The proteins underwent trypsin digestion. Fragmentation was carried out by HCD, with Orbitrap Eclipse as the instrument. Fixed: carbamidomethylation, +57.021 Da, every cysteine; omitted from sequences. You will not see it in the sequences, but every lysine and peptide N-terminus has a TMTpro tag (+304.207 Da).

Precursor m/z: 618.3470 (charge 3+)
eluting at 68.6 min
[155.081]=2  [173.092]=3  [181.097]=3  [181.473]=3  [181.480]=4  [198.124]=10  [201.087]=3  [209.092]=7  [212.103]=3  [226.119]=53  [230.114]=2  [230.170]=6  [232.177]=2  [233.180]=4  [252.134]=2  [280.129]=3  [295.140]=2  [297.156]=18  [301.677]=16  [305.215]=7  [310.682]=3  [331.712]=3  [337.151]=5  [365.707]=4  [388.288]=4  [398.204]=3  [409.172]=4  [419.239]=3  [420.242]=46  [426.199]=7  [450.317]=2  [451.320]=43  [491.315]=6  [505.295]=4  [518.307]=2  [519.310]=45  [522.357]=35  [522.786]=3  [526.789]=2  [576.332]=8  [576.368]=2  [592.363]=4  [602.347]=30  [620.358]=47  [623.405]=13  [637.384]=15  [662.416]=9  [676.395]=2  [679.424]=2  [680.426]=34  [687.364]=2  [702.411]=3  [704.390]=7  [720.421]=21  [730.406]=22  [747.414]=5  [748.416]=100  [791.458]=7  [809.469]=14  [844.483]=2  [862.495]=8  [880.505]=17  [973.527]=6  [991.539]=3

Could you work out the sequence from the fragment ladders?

For precursor m/z 618.3470 and charge 3+: neutral mass 1852.019 Da.

y ladder as read from the C-terminus, with water plus a proton (19.018) as the base:
y1 451.320: +432.302 = K(+304.21)
y2 522.357: +71.037 = A
y3 623.405: +101.048 = T
y4 680.426: +57.021 = G
y5 809.469: +129.043 = E
y6 880.505: +71.036 = A
From the final y ion to the whole peptide (MH+): 972.52 = a gap (residues unknown)

b ions, from the N-terminus, starting at a proton (1.007):
b1 420.242: +419.235 = D with the terminal +304.21
b2 519.310: +99.068 = V
b3 620.358: +101.048 = T
b4 748.416: +128.058 = Q
b6 973.527: +225.111 = a gap that could be P + Q

Result: DVTQ{225.111}AEGTAK, incomplete where a mass is shown.

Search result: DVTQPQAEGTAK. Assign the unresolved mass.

225.111 = PQ (calculated 225.111)
Peptide mass: 1852.019 Da (calculated).

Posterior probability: 99%
Ions assigned: y1 at 451.32, y2 at 522.36, y3 at 623.41, y4 at 680.43, y5 at 809.47, y6 at 880.51, b1 at 420.24, b2 at 519.31, b3 at 620.36, b4 at 748.42, b6 at 973.53, y4-H2O at 662.42, y4-H2O(2+) at 331.71, y5-H2O at 791.46, y6-H2O at 862.50, y7-NH3 at 991.54, b3-H2O at 602.35, b4-H2O at 730.41, a2 at 491.32, a3 at 592.36, a4 at 720.42, internal TA-H2O at 155.08, internal TA at 173.09, internal QP-CO at 198.12, internal AE at 201.09, internal TQ-H2O at 212.10, internal QP at 226.12, internal TQ at 230.11, internal PQA at 297.16, internal PQAE at 426.20, intact tag at 305.22